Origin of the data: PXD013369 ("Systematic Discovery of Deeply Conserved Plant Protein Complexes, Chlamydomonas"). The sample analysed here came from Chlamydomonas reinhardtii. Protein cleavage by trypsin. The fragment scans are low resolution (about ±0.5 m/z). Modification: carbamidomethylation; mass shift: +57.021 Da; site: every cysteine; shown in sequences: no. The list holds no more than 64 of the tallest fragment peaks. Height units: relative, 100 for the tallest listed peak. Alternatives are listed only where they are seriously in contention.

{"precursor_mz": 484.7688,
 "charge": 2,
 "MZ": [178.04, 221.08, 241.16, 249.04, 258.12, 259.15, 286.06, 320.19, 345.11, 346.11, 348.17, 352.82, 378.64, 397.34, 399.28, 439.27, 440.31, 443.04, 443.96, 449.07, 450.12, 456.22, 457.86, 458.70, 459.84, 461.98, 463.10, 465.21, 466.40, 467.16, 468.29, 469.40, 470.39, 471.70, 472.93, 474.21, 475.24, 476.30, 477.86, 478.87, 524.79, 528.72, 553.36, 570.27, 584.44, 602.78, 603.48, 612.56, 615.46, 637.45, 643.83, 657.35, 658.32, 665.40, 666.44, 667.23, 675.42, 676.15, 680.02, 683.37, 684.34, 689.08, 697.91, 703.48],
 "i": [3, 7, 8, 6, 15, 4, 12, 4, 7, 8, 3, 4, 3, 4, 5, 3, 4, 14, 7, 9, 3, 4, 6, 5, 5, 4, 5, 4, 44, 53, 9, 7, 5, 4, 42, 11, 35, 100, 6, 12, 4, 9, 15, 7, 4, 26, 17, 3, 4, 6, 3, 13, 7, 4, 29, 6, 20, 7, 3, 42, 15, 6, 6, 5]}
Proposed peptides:
#1 WTKSYRK (50%)
#2 QRNPQAVR (5%)
Annotated peaks (best match): 466.40 y3, 553.36 y4, 666.44 b5, 399.28 b3-NH3